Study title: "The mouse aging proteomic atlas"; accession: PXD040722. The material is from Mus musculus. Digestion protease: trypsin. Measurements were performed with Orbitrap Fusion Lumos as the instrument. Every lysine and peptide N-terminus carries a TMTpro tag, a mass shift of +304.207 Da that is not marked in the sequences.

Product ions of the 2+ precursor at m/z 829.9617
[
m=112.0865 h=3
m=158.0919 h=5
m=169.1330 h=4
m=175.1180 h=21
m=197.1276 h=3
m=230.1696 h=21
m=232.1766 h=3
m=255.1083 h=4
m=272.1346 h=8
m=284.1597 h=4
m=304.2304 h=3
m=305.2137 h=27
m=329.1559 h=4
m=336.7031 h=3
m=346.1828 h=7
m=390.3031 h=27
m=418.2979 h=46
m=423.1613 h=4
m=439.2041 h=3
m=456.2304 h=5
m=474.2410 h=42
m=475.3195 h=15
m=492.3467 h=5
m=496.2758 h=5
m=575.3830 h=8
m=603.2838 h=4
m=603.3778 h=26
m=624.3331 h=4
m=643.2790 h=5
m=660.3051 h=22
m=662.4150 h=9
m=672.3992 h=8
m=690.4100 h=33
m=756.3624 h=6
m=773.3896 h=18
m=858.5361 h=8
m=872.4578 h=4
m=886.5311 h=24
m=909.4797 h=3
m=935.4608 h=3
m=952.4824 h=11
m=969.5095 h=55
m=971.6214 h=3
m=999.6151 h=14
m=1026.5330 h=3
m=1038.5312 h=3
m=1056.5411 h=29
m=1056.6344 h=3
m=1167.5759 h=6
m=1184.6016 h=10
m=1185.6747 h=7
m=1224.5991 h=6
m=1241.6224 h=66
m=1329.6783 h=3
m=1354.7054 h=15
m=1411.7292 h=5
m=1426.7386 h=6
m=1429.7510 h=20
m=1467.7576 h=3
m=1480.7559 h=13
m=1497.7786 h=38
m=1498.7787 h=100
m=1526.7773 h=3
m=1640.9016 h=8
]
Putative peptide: LGQSPVLGEQGNR (prob. 0.99)
Chemical formula: C64[13C]7H120N20[15N]2O23 | Calculated monoisotopic mass: 1657.9072 Da | Cleavages seen: 11 of 12 | Protein: Laminin subunit beta-3 (Lamb3, Q61087) | Observed mass: 1657.909 Da | Residues the ladder does not order: G11-N12
Peak labels:
m/z 1241.6224: y12
m/z 969.5095: y9
m/z 418.2979: b1
m/z 474.2410: y4
m/z 690.4100: b4
m/z 1056.5411: y10
m/z 305.2137: intact tag
m/z 390.3031: a1
m/z 603.3778: b3
m/z 886.5311: b6
m/z 660.3051: y6
m/z 175.1180: y1
m/z 773.3896: y7
m/z 475.3195: b2
m/z 999.6151: b7
m/z 952.4824: y9-NH3
m/z 1184.6016: y11
m/z 662.4150: a4
m/z 858.5361: a6
m/z 272.1346: y2-NH3
m/z 575.3830: a3
m/z 672.3992: b4-H2O
m/z 346.1828: y3
m/z 1185.6747: b9
m/z 756.3624: y7-NH3
m/z 1224.5991: y12-NH3
m/z 1167.5759: y11-NH3
m/z 643.2790: y6-NH3
m/z 456.2304: y4-H2O
m/z 496.2758: internal-PVLGE
m/z 158.0919: y1-NH3
m/z 603.2838: y5
m/z 284.1597: internal-SPV
m/z 169.1330: internal-PV-CO
m/z 329.1559: y3-NH3
m/z 624.3331: internal-PVLGEQ
m/z 872.4578: y8
m/z 971.6214: a7
m/z 112.0865: imm R-NH3
m/z 1038.5312: y10-H2O
m/z 197.1276: internal-PV
m/z 1056.6344: b8